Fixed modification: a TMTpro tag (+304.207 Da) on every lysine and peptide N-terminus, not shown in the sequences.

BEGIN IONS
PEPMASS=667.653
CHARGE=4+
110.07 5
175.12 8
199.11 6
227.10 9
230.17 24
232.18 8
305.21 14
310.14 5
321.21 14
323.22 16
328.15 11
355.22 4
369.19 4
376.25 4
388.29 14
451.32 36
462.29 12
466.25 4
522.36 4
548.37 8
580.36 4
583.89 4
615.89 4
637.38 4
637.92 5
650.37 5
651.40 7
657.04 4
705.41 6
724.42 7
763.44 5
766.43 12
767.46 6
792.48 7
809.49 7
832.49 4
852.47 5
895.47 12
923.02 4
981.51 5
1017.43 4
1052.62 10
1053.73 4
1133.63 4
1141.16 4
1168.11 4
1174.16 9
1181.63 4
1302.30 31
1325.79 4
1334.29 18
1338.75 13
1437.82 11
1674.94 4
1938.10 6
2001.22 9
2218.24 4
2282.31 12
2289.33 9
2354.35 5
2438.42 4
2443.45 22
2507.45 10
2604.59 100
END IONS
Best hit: AKDEQSAVSM[Oxidation]LKK
Confidence in the match: probable
PTMs: oxidation on M10 | Chemical formula: C92[13C]28H207N21[15N]8O34S | Calculated mass: 2666.5783 Da | Intensity explained: 20% | Backbone bonds with an ion: 6 of 12 | Protein: Spectrin beta chain, non-erythrocytic 1 (Sptbn1, Q62261) | Protein positions: 1621-1633 | Organism: Mus musculus | Stretches of unproven order: K2-D3, Q5-A7, S9-K12
Peak labels:
cleaved tag: 305.21
b1: 376.25
y1: 451.32
b3++: 462.29
y5-CH4SO++: 583.89
y5++: 615.89
b4: 1052.62
p++: 1334.29
b7: 1338.75
b8: 1437.82

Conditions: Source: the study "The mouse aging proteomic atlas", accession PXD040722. Species of origin: Mus musculus. Conditions of this sample: strain: C57BL/6J; genotype: wild type; mixed in run: ages 6, 15, 24 and 30 months. Proteins were digested with trypsin. Measurements were performed with Orbitrap Fusion Lumos as the instrument.